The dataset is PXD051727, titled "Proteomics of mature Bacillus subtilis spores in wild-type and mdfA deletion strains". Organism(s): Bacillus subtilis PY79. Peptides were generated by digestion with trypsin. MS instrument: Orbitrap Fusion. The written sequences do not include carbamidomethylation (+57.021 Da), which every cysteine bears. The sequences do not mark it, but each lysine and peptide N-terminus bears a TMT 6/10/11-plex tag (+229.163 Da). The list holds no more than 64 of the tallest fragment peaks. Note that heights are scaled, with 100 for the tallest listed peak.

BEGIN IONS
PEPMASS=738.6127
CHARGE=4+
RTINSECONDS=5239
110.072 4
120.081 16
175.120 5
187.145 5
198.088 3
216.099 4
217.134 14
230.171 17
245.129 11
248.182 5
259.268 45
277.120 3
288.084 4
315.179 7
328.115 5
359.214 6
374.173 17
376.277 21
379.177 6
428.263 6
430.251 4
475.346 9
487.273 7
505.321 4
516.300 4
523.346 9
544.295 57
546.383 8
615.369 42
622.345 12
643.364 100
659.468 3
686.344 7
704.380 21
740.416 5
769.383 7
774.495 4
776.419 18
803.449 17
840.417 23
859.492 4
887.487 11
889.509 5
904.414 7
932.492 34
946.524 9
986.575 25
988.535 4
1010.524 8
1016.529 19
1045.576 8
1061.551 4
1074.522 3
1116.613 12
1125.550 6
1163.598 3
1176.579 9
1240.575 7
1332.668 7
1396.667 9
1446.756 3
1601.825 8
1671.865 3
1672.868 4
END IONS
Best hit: EAGGVPFEFNTIGVDDGIAM[+15.9949]GHIGM[+15.9949]R - 0.99
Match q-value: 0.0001 | Protein match: Dihydroxy-acid dehydratase (ilvD, P51785) | Order not fixed by the main ion series: N10-D16, G17-I18, A19-M20, G21-I23, G24-M25
Ion assignments: 110.072 imm. H, 120.081 imm. F, 175.120 y1, 230.171 intact tag, 288.084 DDG internal, 315.179 y3-CH4SO, 359.214 b1, 374.173 PFE internal, 379.177 y3, 428.263 y4-CH4SO, 430.251 b2, 487.273 b3, 516.300 a4, 544.295 b4, 615.369 a5, 622.345 y6-CH4SO, 643.364 b5, 686.344 y6, 740.416 b6, 769.383 y7-CH4SO, 840.417 y8-CH4SO, 859.492 a7, 887.487 b7, 904.414 y8, 988.535 a8, 1010.524 y10-CH4SO, 1016.529 b8, 1074.522 y10, 1125.550 y11-CH4SO, 1163.598 b9, 1240.575 y12-CH4SO, 1396.667 y14-CH4SO
Probable co-eluting peptide: TTTGNVELAIPDDLAVK, charge 3, m/z 739.09; its peaks: 376.277 y1, 475.346 y2, 546.383 y3, 659.468 y4, 704.380 b5, 774.495 y5, 803.449 b6, 932.492 b7, 986.575 y7, 1045.576 b8, 1116.613 b9